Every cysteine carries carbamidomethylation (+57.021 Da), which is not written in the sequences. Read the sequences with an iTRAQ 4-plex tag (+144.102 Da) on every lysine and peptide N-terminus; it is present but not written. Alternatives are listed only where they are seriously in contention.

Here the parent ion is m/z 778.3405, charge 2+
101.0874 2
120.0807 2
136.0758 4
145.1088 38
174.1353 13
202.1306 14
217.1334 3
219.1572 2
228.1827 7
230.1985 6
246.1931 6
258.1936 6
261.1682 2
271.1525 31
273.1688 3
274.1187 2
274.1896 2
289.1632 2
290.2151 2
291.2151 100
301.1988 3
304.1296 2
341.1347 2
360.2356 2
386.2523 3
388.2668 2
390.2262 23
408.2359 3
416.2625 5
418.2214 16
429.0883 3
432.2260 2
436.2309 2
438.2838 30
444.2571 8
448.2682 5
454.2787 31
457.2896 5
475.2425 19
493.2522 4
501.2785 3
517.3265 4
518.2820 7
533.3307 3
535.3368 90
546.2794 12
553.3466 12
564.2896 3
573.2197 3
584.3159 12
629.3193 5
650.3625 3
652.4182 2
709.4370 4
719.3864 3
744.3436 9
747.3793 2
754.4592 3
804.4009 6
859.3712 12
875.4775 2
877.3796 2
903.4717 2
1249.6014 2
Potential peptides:
1. GS[Phospho]FGAM[Oxidation]DDPFK (0.99)
Elemental formula: C60[13C]6H99N14[15N]2O23PS | Calculated monoisotopic mass: 1554.6669 Da | Error: -0.3 ppm | Intensity explained: 61% | Backbone bonds with an ion: 6 of 10 | Source protein: Epidermal growth factor receptor substrate 15-like 1 (EPS15L1, Q9UBC2) | Precursor neutral mass: 1554.666 Da
Assigned peaks:
101.0874 2 ?
120.0807 2 immonium F
136.0758 4 ?
145.1088 38 tag ion
174.1353 13 a1
202.1306 14 b1
217.1334 3 ?
219.1572 2 ?
228.1827 7 ?
230.1985 6 ?
246.1931 6 ?
258.1936 6 ?
261.1682 2 ?
271.1525 31 b2-H3PO4
273.1688 3 ?
274.1187 2 ?
274.1896 2 y1-NH3
289.1632 2 ?
290.2151 2 ?
291.2151 100 y1
301.1988 3 ?
304.1296 2 ?
341.1347 2 a2
360.2356 2 ?
386.2523 3 ?
388.2668 2 ?
390.2262 23 ?
408.2359 3 ?
416.2625 5 ?
418.2214 16 b3-H3PO4
429.0883 3 ?
432.2260 2 ?
436.2309 2 ?
438.2838 30 y2
444.2571 8 ?
448.2682 5 ?
454.2787 31 ?
457.2896 5 ?
475.2425 19 b4-H3PO4
493.2522 4 ?
501.2785 3 ?
517.3265 4 y3-H2O
518.2820 7 ?
533.3307 3 ?
535.3368 90 y3
546.2794 12 b5-H3PO4
553.3466 12 ?
564.2896 3 ?
573.2197 3 b4
584.3159 12 ?
629.3193 5 ?
650.3625 3 y4
652.4182 2 ?
709.4370 4 ?
719.3864 3 ?
744.3436 9 ?
747.3793 2 y5-H2O
754.4592 3 ?
804.4009 6 ?
859.3712 12 ?
875.4775 2 ?
877.3796 2 ?
903.4717 2 ?
1249.6014 2 ?

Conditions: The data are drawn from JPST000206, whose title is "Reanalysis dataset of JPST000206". The sample originates from Homo sapiens. Sample details: strain: HCT116; material: cells; extract: IMAC phosphopeptide enrichment; itraq mix: metastatic clone (116, 117) and non-metastatic parent clone (114, 115). Digestion of the proteins employed trypsin. Acquisition was done on LTQ Orbitrap Velos.